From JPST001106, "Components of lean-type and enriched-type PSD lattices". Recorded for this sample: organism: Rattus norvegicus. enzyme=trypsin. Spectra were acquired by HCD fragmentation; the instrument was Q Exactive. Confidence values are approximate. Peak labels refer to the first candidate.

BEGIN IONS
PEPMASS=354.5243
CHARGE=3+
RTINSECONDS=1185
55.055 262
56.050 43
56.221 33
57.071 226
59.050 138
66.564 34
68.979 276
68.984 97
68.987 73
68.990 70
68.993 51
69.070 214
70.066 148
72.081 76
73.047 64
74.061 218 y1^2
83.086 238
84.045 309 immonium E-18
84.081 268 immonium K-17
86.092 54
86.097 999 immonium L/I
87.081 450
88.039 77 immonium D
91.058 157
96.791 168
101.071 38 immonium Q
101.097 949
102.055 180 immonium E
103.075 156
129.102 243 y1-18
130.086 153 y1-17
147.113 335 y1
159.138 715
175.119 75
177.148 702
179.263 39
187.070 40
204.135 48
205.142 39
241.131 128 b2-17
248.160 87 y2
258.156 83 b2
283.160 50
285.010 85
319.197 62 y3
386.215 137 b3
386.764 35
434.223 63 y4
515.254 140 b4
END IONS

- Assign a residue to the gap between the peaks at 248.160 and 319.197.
  The interval measures 71.037 and matches alanine (A), residue mass 71.037.

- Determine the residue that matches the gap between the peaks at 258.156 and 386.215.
  Here the gap is 128.059, a match for glutamine (Q) with its residue mass of 128.059.

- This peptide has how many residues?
  It has 9 residues.

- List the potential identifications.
  TRQELDATK
Probability: 99%

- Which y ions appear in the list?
  y1, y2, y3 and y4.

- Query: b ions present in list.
  b2, b3 and b4.

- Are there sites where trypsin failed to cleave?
  Count: 1. Location: after R2.